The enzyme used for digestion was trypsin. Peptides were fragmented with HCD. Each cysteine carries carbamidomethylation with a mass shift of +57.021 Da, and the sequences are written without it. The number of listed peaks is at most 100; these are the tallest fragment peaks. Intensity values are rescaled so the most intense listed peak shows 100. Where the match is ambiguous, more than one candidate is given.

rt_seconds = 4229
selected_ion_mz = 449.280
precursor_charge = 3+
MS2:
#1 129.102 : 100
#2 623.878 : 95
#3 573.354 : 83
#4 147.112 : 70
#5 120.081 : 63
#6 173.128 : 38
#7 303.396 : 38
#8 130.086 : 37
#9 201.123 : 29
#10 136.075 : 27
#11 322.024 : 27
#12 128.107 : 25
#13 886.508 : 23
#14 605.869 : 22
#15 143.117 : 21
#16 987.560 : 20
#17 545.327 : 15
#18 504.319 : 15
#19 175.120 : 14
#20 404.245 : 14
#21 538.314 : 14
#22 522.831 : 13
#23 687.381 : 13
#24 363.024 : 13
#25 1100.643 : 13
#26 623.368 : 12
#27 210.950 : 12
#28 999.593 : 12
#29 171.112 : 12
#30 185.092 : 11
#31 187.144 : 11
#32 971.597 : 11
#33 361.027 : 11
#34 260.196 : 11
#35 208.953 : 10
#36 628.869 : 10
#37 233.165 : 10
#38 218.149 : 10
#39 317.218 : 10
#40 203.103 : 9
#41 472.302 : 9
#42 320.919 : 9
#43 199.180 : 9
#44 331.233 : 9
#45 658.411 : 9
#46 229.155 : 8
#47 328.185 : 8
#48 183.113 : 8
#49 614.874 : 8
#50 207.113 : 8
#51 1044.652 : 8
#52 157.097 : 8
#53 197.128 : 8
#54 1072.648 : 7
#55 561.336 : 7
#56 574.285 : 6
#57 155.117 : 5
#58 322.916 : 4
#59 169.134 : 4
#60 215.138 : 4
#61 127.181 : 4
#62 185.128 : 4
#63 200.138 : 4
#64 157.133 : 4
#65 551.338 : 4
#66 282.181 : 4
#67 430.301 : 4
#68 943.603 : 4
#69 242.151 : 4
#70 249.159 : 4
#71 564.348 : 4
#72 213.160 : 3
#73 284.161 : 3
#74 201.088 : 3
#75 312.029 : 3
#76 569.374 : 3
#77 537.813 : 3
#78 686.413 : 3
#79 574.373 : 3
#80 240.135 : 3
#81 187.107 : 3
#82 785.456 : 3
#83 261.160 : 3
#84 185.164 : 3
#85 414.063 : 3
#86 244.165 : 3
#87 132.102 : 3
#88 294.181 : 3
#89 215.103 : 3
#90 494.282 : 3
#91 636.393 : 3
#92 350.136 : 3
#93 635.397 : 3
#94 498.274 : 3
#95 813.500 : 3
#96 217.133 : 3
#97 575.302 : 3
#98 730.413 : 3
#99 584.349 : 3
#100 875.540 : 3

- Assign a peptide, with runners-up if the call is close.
  VTTTIRLPFGIK
Est. probability: 0.99

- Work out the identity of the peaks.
  120.081 -> imm(F), 129.102 -> y1-H2O, 130.086 -> y1-NH3, 147.112 -> y1, 173.128 -> a2, 183.113 -> b2-H2O, 201.123 -> b2, 260.196 -> y2, 284.161 -> b3-H2O, 317.218 -> y3, 472.302 -> y8++, 522.831 -> y9++, 561.336 -> y5, 564.348 -> y10-H2O++, 573.354 -> y10++, 614.874 -> y11-H2O++, 623.878 -> y11++, 813.500 -> y7-NH3, 943.603 -> y8, 1044.652 -> y9

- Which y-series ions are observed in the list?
  y1, y2, y3, y5, y8, y9, y10 and y11.

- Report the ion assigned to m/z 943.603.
  What appears at m/z 943.603 is y8, namely the last 8 residues (IRLPFGIK), charge 1+.

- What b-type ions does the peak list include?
  b2.